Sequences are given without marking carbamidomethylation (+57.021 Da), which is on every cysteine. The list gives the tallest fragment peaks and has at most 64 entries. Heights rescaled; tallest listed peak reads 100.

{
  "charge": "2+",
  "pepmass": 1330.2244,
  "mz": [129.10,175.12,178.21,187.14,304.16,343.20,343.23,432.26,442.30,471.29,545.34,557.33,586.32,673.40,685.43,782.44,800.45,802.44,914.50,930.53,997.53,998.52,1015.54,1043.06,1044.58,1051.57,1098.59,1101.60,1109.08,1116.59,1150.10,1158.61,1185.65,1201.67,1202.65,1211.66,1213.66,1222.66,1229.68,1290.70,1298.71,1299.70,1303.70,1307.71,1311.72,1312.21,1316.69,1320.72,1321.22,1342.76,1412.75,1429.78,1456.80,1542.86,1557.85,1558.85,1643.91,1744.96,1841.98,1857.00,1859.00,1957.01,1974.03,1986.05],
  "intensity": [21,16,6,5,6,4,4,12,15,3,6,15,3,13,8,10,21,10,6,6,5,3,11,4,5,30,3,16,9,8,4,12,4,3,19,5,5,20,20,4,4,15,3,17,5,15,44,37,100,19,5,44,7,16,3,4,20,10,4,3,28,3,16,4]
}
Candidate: no peptide assigned
Neutral mass: 2658.434 Da

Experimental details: The sample analysed here came from Borreliella burgdorferi. Cultured spirochetes; membrane proteins enriched by surface biotinylation, total proteome fractionated by high pH reversed-phase chromatography; tryptic digests analysed by LC-MS/MS (Q Exactive and other instruments). Conditions of this sample: run type: fraction series; strain: B31-5A4; extract: total proteome, high pH reversed-phase fractionation; fraction: fraction 4.